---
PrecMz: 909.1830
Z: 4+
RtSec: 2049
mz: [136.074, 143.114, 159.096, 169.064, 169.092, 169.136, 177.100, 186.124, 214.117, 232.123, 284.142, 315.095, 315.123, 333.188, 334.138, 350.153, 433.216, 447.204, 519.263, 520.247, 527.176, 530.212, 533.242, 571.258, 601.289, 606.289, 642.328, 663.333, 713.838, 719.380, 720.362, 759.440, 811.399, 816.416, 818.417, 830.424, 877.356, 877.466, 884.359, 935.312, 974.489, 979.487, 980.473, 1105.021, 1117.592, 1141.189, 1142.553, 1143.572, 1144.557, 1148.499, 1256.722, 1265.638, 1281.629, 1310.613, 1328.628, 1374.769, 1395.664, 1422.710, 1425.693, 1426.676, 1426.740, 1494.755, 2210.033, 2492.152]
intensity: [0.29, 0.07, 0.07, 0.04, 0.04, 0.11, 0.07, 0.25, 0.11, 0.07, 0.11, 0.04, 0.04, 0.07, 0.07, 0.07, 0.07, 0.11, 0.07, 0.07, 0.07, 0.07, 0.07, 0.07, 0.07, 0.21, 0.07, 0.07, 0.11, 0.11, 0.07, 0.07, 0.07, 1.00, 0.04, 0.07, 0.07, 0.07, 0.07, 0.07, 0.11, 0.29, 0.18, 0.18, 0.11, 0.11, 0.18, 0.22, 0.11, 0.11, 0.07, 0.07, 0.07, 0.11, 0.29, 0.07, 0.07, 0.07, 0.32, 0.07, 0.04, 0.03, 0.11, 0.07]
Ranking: {"NVGFEVEYQKDLADKDDEIPWYYPLSGEWK": "very likely"}
Modifications: none
Mass error: +1.1 ppm
Matched intensity: 55%
Bond coverage: 11 of 29
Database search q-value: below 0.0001
Order taken from the database: N1-V2, G3-L12, A13-I19, G27-E28, W29-K30
Peak labels:
136.074,immonium Y
186.124,a2
214.117,b2
284.142,internal PW
333.188,y2
334.138,internal GFE
350.153,internal WY
447.204,internal PWY
519.263,y4
606.289,y5
719.380,y6
816.416,y7
979.487,y8
1105.021,b19^2
1142.553,y9
1144.557,b20-18^2
1310.613,y10-18
1328.628,y10
1422.710,b12
1425.693,y11
2492.152,b21

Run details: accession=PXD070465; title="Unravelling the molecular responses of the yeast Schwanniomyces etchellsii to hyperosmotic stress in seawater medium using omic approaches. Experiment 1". Experimental condition: organism: Schwanniomyces etchellsii; strain: CECT 11406; material: yeast cells. Peptides were generated by digestion with trypsin. The instrument in this experiment was TripleTOF 6600+.